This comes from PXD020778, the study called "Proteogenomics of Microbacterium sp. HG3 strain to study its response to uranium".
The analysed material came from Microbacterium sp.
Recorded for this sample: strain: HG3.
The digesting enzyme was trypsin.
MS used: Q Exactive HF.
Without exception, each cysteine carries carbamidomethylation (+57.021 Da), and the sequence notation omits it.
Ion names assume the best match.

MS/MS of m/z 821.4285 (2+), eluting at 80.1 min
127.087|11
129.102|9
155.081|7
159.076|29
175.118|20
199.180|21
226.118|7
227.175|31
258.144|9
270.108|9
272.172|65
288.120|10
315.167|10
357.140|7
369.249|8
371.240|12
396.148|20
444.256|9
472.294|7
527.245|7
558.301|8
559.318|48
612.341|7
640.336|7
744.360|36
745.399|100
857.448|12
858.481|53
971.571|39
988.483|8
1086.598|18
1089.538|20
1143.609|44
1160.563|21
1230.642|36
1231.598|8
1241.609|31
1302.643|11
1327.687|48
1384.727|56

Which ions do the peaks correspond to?
175.118 is y_1 | 272.172 is y_2 | 371.240 is y_3 | 472.294 is y_4 | 559.318 is y_5 | 745.399 is y_6 | 858.481 is y_7 | 971.571 is y_8 | 1086.598 is y_9 | 1143.609 is y_10 | 1230.642 is y_11 | 1327.687 is y_12 | 1384.727 is y_13 | 159.076 is b_2 | 258.144 is b_3 | 315.167 is b_4 | 127.087 is internal-GP-CO | 155.081 is internal-GP | 199.180 is internal-LI-CO | 227.175 is internal-LI | 357.140 is internal-PSGD

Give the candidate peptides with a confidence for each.
TGVGPSGDLIWSTVPR (prob. 90%)

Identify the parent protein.
AI-2E family transporter (NMQ05_12150, A0ACD4B3F3, Microbacterium maritypicum), residues 376 to 391 (other genes whose proteins hold it: 1).

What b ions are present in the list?
b2, b3 and b4.

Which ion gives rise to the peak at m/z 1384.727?
m/z 1384.727 is y_13: the last 13 residues (GPSGDLIWSTVPR), charge 1+.

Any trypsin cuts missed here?
No site was missed.